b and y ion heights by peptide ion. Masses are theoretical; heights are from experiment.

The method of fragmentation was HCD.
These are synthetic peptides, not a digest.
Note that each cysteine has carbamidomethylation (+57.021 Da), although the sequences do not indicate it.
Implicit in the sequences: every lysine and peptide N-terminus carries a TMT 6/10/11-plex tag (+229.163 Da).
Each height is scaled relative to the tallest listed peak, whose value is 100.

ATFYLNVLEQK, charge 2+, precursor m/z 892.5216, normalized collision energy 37
BEGIN PEAKS
1483.836:16 <y10>
1408.767:8 <b10>
1382.788:14 <y9>
1280.709:23 <b9>
1235.720:26 <y8>
1151.666:26 <b8>
1072.656:36 <y7>
1038.582:56 <b7>
959.572:51 <y6>
939.514:94 <b6>
845.529:28 <y5>
825.471:63 <b5>
746.461:69 <y4>
712.387:100 <b4>
633.377:55 <y3>
549.323:85 <b3>
504.334:72 <y2>
402.255:66 <b2>
376.276:65 <y1>
301.207:67 <b1>
END PEAKS

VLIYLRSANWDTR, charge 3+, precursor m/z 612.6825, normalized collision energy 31
BEGIN PEAKS
849.385:2 <y7>
831.464:1 <b12++>
780.940:100 <b11++>
754.404:1 <y12++>
723.427:1 <b10++>
718.470:2 <b4>
630.387:2 <b9++>
555.407:3 <b3>
494.331:3 <b6++>
442.323:2 <b2>
329.239:2 <b1>
276.167:58 <y2>
175.119:2 <y1>
END PEAKS

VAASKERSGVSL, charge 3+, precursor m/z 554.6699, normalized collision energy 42
BEGIN PEAKS
1333.764:11 <y11>
1262.727:5 <y10>
1191.689:5 <y9>
747.400:6 <y7>
722.438:3 <b10++>
672.904:13 <b9++>
667.385:73 <y11++>
644.393:10 <b8++>
631.867:21 <y10++>
618.357:34 <y6>
600.877:3 <b7++>
596.348:10 <y9++>
558.345:15 <b4>
552.832:10 <y8++>
522.826:74 <b6++>
471.313:35 <b3>
458.305:71 <b5++>
400.276:52 <b2>
329.239:94 <b1>
219.134:100 <y2>
132.102:48 <y1>
END PEAKS

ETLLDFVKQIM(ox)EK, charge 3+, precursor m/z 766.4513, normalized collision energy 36
BEGIN PEAKS
1047.592:21 <b7>
970.071:12 <y12++>
961.539:11 <b12++>
948.524:23 <b6>
893.496:13 <y5>
823.500:22 <b10++>
801.456:84 <b5>
766.958:100 <b9++>
748.949:19 <y8++>
702.929:39 <b8++>
686.429:17 <b4>
652.354:9 <y3>
625.881:12 <y6++>
573.345:22 <b3>
505.318:21 <y2>
460.260:21 <b2>
376.276:43 <y1>
359.213:25 <b1>
END PEAKS

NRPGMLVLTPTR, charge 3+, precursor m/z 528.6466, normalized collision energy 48
BEGIN PEAKS
1084.618:15 <y10>
997.581:8 <b7>
987.566:4 <y9>
898.513:12 <b6>
799.504:6 <y7>
785.429:11 <b5>
686.420:21 <y6>
654.388:5 <b4>
606.360:5 <b9++>
597.367:7 <b3>
587.351:32 <y5>
555.836:20 <b8++>
500.314:3 <b2>
499.294:43 <b7++>
474.267:18 <y4>
449.760:57 <b6++>
393.218:25 <b5++>
373.219:37 <y3>
344.213:37 <b1>
327.698:6 <b4++>
299.187:4 <b3++>
276.167:6 <y2>
250.661:8 <b2++>
187.113:4 <y3++>
175.119:100 <y1>
END PEAKS